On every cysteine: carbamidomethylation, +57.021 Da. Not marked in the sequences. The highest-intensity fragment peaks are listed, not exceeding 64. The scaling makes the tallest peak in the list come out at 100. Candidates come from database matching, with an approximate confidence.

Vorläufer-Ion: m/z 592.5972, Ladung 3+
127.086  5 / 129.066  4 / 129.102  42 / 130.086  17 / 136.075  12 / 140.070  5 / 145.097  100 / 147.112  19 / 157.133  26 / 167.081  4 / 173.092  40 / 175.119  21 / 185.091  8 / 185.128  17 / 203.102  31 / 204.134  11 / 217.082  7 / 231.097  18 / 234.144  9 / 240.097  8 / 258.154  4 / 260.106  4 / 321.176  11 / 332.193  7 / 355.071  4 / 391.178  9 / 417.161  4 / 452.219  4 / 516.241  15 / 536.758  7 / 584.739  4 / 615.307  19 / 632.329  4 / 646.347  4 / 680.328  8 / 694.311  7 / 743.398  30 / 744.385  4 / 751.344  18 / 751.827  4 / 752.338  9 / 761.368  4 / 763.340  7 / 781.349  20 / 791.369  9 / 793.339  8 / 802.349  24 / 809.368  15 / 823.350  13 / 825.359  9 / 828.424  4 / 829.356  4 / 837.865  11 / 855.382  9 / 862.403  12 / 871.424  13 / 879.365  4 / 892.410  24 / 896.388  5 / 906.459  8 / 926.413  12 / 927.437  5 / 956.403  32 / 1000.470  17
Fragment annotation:
a2	145.097
y1-H2O	129.102
b2	173.092
y7	743.398
y14++	802.349
y1	147.112
y1-NH3	130.086
immonium Y	136.075
y2	204.134
y15++	837.865
y14-H2O++	793.339
y3	332.193
y12++	694.311
y6	646.347
y13++	751.827
internal ATDE	417.161
y15-NH3++	829.356
Assignment: TATDEAYKDPSNLQGK + a calcium ion in place of two protons (+37.947 Da) (site open) (90%)
Protein's organism: Mus musculus

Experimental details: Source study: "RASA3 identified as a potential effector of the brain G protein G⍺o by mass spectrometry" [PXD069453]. The biological source of the sample is Mus musculus. Experimental condition: material: whole brain lysate immunoprecipitate; treatment: control IgG IP; extract: gel plug in-gel tryptic digest. Protein digestion was performed with trypsin. MS used: Q Exactive Plus.